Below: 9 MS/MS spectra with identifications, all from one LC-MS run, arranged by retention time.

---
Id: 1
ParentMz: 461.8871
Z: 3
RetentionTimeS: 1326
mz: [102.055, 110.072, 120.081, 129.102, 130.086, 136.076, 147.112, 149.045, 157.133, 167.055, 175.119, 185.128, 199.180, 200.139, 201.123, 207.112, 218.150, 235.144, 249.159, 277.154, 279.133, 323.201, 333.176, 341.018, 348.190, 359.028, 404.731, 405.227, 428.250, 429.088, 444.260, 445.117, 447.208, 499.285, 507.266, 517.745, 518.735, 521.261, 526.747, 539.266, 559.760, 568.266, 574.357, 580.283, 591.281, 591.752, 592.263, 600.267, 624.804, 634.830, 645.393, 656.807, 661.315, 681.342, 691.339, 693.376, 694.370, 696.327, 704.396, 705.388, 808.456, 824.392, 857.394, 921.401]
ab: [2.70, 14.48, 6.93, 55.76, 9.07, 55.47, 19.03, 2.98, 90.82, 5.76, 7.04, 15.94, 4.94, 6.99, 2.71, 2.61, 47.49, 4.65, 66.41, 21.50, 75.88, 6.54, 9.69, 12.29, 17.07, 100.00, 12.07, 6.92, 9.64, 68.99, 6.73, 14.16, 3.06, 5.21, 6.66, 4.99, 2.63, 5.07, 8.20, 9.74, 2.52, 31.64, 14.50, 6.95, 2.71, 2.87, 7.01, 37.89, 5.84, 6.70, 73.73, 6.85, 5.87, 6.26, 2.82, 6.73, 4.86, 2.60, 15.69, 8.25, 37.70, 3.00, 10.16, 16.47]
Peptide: AIM[Oxidation]EHVRDHPY - 90%
Mods: oxidation on M3
Measured neutral mass: 1382.639 Da
Peaks accounted for:
ion	m/z
y2	279.13
y8 2+	526.75
y9 2+	600.27
y10 2+	656.81
b2	185.13
y8-H2O 2+	517.75
y9-CH4SO 2+	568.27
y9-NH3 2+	591.75
y10-CH4SO 2+	624.80
a2	157.13
Imm-E	102.06
Imm-H	110.07
Imm-Y	136.08

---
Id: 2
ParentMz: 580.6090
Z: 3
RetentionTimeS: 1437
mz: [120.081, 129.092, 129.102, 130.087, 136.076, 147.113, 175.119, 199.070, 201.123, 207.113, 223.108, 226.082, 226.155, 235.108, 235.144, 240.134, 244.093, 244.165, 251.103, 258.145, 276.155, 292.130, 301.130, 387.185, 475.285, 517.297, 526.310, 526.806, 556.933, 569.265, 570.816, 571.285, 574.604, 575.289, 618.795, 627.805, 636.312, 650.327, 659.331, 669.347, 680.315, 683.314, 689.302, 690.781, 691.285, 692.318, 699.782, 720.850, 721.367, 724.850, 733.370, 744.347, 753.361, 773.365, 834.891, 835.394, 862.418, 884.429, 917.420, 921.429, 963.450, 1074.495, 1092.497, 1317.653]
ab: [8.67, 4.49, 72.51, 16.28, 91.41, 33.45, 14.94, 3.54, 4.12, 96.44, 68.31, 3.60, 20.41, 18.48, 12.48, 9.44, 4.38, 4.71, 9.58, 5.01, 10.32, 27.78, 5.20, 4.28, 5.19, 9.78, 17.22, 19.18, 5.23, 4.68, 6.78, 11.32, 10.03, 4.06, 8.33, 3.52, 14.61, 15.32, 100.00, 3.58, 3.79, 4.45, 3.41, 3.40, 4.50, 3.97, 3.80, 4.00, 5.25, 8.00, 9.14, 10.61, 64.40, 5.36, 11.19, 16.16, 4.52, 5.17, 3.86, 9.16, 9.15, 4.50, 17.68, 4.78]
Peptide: AYGMPKETEEEKAEK - 99%
Mods: none
Measured neutral mass: 1738.805 Da
Peaks accounted for:
ion	m/z
y1	147.11
y2	276.16
y4	475.29
y6	733.37
y7	862.42
y9	1092.50
y11	1317.65
y11 2+	659.33
y12 2+	724.85
y13 2+	753.36
y14 2+	834.89
y14 3+	556.93
b2	235.11
b3	292.13
y1-H2O	129.10
y1-NH3	130.09
y2-H2O	258.15
y9-H2O	1074.50
y11-H2O 2+	650.33
y13-H2O 2+	744.35
a2	207.11
prec-H2O 3+	574.60
internal PK	226.16
internal EEK	387.19
Imm-Y	136.08
y14 2+ isotope	835.39

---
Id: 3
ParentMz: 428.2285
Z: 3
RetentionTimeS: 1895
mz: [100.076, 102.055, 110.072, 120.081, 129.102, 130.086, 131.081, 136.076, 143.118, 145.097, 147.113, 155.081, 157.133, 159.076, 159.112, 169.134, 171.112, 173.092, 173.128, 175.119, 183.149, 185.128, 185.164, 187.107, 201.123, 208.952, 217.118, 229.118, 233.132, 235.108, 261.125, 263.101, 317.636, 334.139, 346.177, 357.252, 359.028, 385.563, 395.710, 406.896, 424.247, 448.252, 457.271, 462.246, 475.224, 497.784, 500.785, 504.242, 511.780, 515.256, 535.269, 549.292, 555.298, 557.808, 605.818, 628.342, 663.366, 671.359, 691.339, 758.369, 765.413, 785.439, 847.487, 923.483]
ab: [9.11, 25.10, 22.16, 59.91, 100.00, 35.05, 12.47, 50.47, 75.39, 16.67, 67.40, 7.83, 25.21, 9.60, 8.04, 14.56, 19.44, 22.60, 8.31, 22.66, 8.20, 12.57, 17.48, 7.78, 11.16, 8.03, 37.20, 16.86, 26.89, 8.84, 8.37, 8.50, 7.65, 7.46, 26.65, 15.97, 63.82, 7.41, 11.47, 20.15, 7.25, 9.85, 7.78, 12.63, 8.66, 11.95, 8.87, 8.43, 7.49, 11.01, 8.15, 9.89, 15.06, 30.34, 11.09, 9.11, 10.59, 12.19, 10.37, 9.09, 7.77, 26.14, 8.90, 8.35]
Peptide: M[Oxidation]LVSATEM[Oxidation]LKK - 90%
Mods: oxidation on M1 and oxidation on M8
Measured neutral mass: 1281.664 Da
Peaks accounted for:
ion	m/z
y1	147.11
y6	765.41
y8	923.48
y8 2+	462.25
y9 2+	511.78
b2	261.13
y1-H2O	129.10
y1-NH3	130.09
a2	233.13
prec-CH4SO 3+	406.90
Imm-E	102.06

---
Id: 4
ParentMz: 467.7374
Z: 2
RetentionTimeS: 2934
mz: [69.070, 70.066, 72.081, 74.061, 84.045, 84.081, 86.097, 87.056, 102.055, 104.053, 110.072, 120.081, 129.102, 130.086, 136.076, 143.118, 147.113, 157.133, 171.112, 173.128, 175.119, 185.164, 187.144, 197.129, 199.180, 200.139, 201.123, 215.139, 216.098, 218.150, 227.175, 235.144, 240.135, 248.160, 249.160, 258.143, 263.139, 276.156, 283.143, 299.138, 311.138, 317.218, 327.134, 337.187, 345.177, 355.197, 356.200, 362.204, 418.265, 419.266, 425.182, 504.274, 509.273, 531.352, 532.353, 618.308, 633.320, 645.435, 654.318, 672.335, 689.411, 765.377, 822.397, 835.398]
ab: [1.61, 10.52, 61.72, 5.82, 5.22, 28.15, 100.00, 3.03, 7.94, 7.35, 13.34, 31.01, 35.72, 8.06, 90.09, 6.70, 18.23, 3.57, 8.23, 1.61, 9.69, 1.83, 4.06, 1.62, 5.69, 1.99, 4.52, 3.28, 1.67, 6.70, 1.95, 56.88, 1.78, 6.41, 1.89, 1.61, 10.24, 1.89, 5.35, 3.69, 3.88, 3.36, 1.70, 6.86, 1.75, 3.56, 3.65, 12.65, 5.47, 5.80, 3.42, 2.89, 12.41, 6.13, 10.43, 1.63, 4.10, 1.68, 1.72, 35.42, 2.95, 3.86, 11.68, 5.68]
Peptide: VYYFNTK - 99%
Mods: none
Measured neutral mass: 933.460 Da
Peaks accounted for:
ion	m/z
y1	147.11
y2	248.16
y3	362.20
y4	509.27
y5	672.34
y6	835.40
b2	263.14
y1-H2O	129.10
y1-NH3	130.09
y3-NH3	345.18
y5-H2O	654.32
a2	235.14
internal NT	216.10
internal YF-CO	283.14
internal YY-CO	299.14
internal YF	311.14
internal YY	327.13
internal YFN	425.18
Imm-V	72.08
Imm-T	74.06
Imm-K-NH3	84.08
Imm-N	87.06
Imm-F	120.08
Imm-Y	136.08

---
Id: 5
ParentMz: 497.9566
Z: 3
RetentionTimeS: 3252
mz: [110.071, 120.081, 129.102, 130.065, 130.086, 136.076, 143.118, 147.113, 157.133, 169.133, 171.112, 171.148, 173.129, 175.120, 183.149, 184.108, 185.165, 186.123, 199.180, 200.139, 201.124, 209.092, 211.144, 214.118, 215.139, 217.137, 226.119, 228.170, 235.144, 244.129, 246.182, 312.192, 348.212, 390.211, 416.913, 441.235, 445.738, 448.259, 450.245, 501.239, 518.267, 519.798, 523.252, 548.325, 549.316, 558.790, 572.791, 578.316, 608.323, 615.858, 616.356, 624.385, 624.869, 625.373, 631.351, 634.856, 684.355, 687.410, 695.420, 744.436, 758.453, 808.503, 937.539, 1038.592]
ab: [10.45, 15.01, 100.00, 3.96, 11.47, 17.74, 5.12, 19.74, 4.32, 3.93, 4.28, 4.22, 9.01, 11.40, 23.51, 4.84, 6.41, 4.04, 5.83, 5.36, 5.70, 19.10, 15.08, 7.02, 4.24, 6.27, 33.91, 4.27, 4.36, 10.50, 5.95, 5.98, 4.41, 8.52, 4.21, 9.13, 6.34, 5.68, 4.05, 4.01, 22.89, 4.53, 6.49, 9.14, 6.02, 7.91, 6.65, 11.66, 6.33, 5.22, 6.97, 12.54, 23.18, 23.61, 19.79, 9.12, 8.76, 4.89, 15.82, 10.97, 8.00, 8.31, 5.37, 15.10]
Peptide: DKPLTEIAGHAIVK - 99%
Mods: none
Measured neutral mass: 1490.848 Da
Peaks accounted for:
ion	m/z
y1	147.11
y2	246.18
y6	624.39
y7	695.42
y7 2+	348.21
y8	808.50
y9	937.54
y10	1038.59
y10 2+	519.80
y12 2+	624.87
y12 3+	416.91
b2	244.13
b6	684.36
y1-H2O	129.10
y1-NH3	130.09
y2-H2O	228.17
y12-H2O 2+	615.86
y12-NH3 2+	616.36
b2-H2O	226.12
b11-NH3 2+	558.79
internal PLT	312.19
internal PLTE	441.24
Imm-H	110.07
y12 2+ isotope	625.37

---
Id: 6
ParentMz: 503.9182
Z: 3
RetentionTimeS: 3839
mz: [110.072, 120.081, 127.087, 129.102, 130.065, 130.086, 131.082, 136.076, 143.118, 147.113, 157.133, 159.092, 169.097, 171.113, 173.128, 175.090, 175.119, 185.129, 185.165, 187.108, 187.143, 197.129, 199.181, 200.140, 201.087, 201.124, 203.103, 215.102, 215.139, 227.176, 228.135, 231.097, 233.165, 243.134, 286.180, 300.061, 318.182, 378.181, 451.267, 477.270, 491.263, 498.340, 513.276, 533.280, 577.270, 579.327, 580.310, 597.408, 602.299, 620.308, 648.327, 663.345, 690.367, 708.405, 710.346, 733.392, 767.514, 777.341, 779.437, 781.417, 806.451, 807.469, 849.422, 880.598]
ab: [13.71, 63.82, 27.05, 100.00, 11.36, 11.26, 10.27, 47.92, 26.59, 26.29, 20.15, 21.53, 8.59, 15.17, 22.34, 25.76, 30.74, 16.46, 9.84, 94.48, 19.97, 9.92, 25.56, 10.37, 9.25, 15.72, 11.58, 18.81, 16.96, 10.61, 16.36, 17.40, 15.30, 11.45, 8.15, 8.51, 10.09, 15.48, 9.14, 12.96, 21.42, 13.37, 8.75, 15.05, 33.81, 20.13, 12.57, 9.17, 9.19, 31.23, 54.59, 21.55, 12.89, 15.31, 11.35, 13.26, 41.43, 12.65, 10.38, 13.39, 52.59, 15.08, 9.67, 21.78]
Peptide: DVTEEEVKEIYR - 99%
Mods: none
Measured neutral mass: 1508.733 Da
Peaks accounted for:
ion	m/z
y1	175.12
y3	451.27
y4	580.31
y5	708.41
y6	807.47
y8 2+	533.28
y10 2+	648.33
b2	215.10
a2	187.11
Imm-Y	136.08

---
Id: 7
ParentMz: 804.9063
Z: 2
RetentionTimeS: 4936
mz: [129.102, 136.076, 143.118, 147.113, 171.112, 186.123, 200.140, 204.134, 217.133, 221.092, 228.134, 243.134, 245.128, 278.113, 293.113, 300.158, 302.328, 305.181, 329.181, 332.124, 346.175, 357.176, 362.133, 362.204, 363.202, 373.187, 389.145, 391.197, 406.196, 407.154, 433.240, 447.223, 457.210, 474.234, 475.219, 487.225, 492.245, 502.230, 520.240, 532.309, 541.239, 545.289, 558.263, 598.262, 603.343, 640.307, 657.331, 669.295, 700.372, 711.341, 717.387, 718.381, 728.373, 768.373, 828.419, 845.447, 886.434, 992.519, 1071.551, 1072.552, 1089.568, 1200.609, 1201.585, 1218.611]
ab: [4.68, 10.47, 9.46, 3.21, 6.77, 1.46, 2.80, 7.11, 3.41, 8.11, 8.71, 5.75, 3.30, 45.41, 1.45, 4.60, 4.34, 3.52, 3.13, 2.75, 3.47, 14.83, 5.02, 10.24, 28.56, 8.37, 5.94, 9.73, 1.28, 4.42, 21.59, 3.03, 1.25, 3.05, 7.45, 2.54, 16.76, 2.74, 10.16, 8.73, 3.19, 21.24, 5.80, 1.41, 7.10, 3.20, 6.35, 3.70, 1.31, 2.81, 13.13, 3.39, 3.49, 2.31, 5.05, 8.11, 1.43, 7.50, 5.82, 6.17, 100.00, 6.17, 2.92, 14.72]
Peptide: YGGLEPFQNAVAGTGK - 99%
Mods: none
Measured neutral mass: 1607.798 Da
Peaks accounted for:
ion	m/z
y1	147.11
y2	204.13
y3	305.18
y4	362.20
y5	433.24
y6	532.31
y7	603.34
y8	717.39
y9	845.45
y10	992.52
y11	1089.57
y11 2+	545.29
y12	1218.61
b2	221.09
b3	278.11
b4	391.20
b5	520.24
y1-H2O	129.10
y2-H2O	186.12
y9-NH3	828.42
y11-H2O	1071.55
y12-H2O	1200.61
y12-NH3	1201.59
b4-H2O	373.19
b5-H2O	502.23
a4	363.20
a5	492.25
internal GL-CO	143.12
internal GL	171.11
internal PF-CO	217.13
internal GGL	228.13
internal LE	243.13
internal PF	245.13
internal GLE	300.16
internal VAGT	329.18
internal GGLE	357.18
internal PFQNA	558.26
internal PFQNAV	657.33
Imm-Y	136.08
y11-H2O isotope	1072.55

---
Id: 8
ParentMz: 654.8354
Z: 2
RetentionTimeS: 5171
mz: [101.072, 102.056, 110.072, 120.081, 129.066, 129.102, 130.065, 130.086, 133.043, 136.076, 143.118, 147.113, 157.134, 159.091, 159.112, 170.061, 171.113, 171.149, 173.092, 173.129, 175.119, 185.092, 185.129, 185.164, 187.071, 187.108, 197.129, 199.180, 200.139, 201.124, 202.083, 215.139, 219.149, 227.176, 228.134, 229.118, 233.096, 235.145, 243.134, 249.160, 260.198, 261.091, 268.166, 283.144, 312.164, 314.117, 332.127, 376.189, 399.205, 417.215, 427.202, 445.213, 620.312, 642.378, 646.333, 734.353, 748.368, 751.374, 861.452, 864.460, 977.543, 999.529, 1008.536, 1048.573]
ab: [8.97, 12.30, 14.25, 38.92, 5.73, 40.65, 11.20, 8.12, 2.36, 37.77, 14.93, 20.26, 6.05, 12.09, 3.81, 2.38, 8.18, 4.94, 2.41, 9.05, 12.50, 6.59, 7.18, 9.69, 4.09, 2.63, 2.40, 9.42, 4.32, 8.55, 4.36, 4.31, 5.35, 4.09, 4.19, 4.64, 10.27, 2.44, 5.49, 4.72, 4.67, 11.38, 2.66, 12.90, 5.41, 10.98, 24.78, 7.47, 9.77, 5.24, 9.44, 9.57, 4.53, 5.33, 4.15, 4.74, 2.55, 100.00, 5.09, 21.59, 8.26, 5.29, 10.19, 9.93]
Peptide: EMALLPYATSGR - 90%
Mods: none
Measured neutral mass: 1307.656 Da
Peaks accounted for:
ion	m/z
y1	175.12
y7	751.37
y7 2+	376.19
y8	864.46
y9	977.54
y10	1048.57
b2	261.09
b3	332.13
b4	445.21
y7-NH3	734.35
b3-H2O	314.12
b4-H2O	427.20
a1	102.06
a2	233.10
a4	417.22
internal AL-CO	157.13
internal AT	173.09
internal AL	185.13
internal LL-CO	199.18
internal LL	227.18
Imm-Y	136.08

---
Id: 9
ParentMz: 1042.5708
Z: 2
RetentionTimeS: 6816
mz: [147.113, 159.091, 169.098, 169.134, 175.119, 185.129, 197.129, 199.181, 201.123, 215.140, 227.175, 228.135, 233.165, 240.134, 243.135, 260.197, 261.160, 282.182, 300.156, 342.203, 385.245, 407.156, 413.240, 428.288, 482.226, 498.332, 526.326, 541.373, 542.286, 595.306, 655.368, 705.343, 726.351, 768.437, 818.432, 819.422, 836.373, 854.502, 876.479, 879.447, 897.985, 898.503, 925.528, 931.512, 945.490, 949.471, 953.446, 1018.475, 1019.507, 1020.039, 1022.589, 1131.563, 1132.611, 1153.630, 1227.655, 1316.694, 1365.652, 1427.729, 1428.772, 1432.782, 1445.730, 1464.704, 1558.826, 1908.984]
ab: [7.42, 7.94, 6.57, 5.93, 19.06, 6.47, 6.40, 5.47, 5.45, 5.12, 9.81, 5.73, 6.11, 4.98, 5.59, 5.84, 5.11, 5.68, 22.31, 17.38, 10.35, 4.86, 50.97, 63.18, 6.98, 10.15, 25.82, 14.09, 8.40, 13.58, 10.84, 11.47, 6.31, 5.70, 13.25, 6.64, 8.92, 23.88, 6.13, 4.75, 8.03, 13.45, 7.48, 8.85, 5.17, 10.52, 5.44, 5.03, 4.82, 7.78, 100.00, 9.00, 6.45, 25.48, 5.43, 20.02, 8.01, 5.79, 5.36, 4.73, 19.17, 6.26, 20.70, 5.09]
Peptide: LLDAILEYMPAPTDIPAIK - 99%
Mods: none
Measured neutral mass: 2083.127 Da
Peaks accounted for:
ion	m/z
y1	147.11
y2	260.20
y4	428.29
y5	541.37
y8	854.50
y9	925.53
y10	1022.59
y11	1153.63
y12	1316.69
y13	1445.73
y14	1558.83
b2	227.18
b3	342.20
b4	413.24
b5	526.33
b8	931.51
y13-H2O	1427.73
a2	199.18
a4	385.25
a5	498.33
internal PA	169.10
internal AI	185.13
internal LE-CO	215.14
internal LE	243.14
internal IPA	282.18
internal LDA	300.16
internal PAPTD	482.23
internal PAPTDI	595.31

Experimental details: Protein digestion was performed with trypsin.